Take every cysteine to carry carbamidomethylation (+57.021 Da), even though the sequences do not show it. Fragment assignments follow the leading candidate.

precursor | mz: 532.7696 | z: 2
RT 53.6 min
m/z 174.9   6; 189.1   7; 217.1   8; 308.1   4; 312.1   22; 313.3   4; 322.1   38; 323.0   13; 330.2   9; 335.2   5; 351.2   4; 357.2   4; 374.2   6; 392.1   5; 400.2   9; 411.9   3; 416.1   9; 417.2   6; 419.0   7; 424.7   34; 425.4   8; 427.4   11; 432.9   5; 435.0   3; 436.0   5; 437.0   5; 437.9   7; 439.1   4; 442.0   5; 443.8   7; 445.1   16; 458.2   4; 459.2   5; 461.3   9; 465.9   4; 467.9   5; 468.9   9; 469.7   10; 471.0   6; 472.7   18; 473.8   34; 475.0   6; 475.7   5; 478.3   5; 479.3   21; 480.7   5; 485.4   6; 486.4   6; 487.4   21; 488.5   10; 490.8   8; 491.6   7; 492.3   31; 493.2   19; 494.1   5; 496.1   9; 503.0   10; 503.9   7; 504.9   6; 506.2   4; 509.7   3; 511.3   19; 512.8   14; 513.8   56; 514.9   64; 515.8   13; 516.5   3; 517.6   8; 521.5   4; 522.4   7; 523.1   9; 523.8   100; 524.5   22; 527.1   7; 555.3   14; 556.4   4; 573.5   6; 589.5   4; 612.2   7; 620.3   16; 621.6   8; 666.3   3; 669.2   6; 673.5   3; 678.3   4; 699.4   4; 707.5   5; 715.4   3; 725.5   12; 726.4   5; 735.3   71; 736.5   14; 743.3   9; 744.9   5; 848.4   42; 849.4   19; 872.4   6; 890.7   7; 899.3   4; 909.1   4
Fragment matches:
mz,ion
322.1,y2 +FR
492.3,y4 +GL
620.3,y5 +Q
735.3,y6 +D
848.4,y7 +I
424.7,y7++
217.1,b2 +DT
330.2,b3 +I
445.1,b4 +D
743.3,b7 +QGL
312.1,b3-H2O
612.2,b6-H2O
872.4,b8-H2O
189.1,a2
523.8,precursor-H2O++
736.5,y6 M+1
849.4,y7 M+1
Sequence: DTIDQGLFR (prob. 99%)
Mods: none
Bond coverage: 5 of 8
Source protein: eIF-2-alpha kinase GCN2 (Eif2ak4, Q9QZ05)
Precursor neutral mass: 1063.525 Da

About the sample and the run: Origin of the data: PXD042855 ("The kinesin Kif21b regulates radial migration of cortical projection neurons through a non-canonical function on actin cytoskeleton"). The sample is from Mus musculus. Experimental condition: material: brain cortex; time: embryonic day 18. Digestion was done with trypsin. The peptide ions were fragmented by CID; the mass spectrometer was Orbitrap Exploris 480. MS2 resolution: low (0.5 m/z tolerance).